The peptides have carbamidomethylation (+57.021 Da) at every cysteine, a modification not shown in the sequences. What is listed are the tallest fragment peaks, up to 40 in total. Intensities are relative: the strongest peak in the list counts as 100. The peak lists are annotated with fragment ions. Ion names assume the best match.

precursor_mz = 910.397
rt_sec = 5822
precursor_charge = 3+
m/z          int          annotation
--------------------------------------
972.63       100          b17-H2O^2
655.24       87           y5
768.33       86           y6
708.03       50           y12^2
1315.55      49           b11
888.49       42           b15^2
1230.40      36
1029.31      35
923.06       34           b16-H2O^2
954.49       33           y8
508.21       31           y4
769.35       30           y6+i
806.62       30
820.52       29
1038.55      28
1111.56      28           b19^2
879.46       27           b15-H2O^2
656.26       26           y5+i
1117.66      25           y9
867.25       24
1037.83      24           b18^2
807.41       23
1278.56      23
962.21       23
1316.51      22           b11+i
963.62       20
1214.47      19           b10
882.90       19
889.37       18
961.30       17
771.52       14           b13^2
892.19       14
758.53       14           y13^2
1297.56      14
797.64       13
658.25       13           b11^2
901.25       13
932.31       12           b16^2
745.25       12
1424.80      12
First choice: FIEAM[Oxidation]DDDFNTPEAYSVLFDM[Oxidation]AR, probability 0.90
PTMs: oxidation on M5 and oxidation on M21
Elemental formula: C120H173N27O42S2
Calculated mass: 2728.1673 Da
Bonds covered: 9 of 22
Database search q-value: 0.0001
Source protein: Cysteine--tRNA ligase (cysS, Q8XCT9)
Residues: 342-364
Measured neutral mass: 2728.169 Da
Order not shown by the fragments: F1-N10, P12-E13, D20-R23

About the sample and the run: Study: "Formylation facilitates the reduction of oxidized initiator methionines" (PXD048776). The sample comes from Escherichia coli. Experimental condition: method: C18 nanoLC, Orbitrap Fusion Lumos, positive mode, DDA CID. Digested with trypsin. Fragmentation method: CID. The fragment scans are low resolution (about ±0.5 m/z).